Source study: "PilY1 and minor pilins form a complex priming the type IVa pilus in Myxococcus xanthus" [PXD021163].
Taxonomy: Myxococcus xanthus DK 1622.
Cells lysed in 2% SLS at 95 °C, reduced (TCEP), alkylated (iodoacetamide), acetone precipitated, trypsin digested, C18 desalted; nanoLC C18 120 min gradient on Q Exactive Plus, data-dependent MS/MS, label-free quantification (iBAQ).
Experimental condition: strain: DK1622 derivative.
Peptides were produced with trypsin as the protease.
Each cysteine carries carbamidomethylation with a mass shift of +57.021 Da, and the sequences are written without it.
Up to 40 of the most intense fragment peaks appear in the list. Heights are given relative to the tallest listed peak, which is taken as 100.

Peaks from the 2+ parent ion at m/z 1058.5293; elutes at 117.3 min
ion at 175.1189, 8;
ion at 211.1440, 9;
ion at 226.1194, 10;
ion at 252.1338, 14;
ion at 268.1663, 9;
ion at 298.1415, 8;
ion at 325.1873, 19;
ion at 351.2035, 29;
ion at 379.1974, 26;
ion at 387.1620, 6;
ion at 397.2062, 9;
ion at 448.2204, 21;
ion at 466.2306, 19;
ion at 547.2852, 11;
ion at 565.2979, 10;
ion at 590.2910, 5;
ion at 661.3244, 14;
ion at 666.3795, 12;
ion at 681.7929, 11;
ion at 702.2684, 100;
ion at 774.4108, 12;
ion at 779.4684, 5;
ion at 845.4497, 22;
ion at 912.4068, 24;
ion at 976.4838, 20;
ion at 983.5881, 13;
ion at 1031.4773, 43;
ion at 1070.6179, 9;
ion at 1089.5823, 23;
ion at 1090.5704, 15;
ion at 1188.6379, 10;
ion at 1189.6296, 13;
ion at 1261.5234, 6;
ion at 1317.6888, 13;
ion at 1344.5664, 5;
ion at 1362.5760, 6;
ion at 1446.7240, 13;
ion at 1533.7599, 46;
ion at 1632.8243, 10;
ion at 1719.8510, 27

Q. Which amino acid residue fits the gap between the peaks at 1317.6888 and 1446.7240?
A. The gap equals 129.0352 and corresponds to glutamate (E), which has a residue mass of 129.0426.

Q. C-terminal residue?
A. R = arginine.

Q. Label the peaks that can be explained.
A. 175.1189: y1+ | 590.2910: y5+ | 661.3244: y6+ | 774.4108: y7+ | 845.4497: y8+ | 976.4838: y9+ | 1089.5823: y10+ | 1188.6379: y11+ | 1317.6888: y12+ | 1446.7240: y13+ | 1533.7599: y14+ | 1632.8243: y15+ | 1719.8510: y16+ | 298.1415: b3+ | 397.2062: b4+ | 379.1974: b4-H2O+ | 466.2306: b5-H2O+ | 565.2979: b6-H2O+ | 268.1663: internal PAV

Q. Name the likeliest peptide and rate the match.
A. EPAVSVSEEVLMALAQEASR
Assignment confidence: firm

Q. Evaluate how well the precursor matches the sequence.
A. A theoretical m/z of 1058.5332 puts the error at -3.7 ppm.

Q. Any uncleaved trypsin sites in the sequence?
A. None present.